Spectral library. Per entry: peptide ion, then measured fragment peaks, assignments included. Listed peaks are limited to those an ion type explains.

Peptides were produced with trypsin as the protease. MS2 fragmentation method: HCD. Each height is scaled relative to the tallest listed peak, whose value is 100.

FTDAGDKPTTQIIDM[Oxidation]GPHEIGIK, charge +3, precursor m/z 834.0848
120.080;65 (imm. F)
129.102;57 (y1-H2O)
147.112;46 (y1)
221.128;100 (a2)
249.123;56 (b2)
317.218;44 (y3)
346.141;40 (b3-H2O)
364.152;62 (b3)
499.260;45 (y9(2+))
581.778;49 (b11(2+))
793.460;39 (y7)
812.758;41 (p-CH4SO(3+))
850.481;81 (y8)
947.522;66 (y17(2+))
997.521;48 (y9)
1112.542;100 (y10)
1161.632;54 (y11-CH4SO)
1162.552;89 (b11)
1225.627;79 (y11)
1275.637;48 (b12)
1276.633;49 (b12+i)
1338.705;47 (y12)
1466.765;43 (y13)
Certainty: almost certain, 99%

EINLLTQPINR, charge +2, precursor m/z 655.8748
215.138;29 (a2)
243.135;12 (b2)
272.134;21 (y2-NH3)
339.167;43 (b3-H2O)
357.178;31 (b3)
470.260;16 (b4)
499.300;46 (y4)
627.362;31 (y5)
728.406;100 (y6)
841.490;60 (y7)
954.575;22 (y8)
1068.614;53 (y9)
Certainty: almost certain, 99%

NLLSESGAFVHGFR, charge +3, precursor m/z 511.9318
175.119;9 (y1)
183.112;21 (int(LS-H2O))
189.086;14 (int(SE-CO))
200.138;100 (a2)
201.125;10 (int(LS))
217.082;13 (int(SE))
228.133;40 (b2)
341.218;15 (b3)
379.209;31 (y3)
445.734;14 (y8(2+))
489.251;32 (y9(2+))
516.268;41 (y4)
553.776;13 (y10(2+))
597.291;37 (y11(2+))
615.339;27 (y5)
653.829;22 (y12(2+))
762.403;33 (y6)
833.445;10 (y7)
890.461;25 (y8)
977.493;39 (y9)
1106.538;10 (y10)
Certainty: almost certain, 99%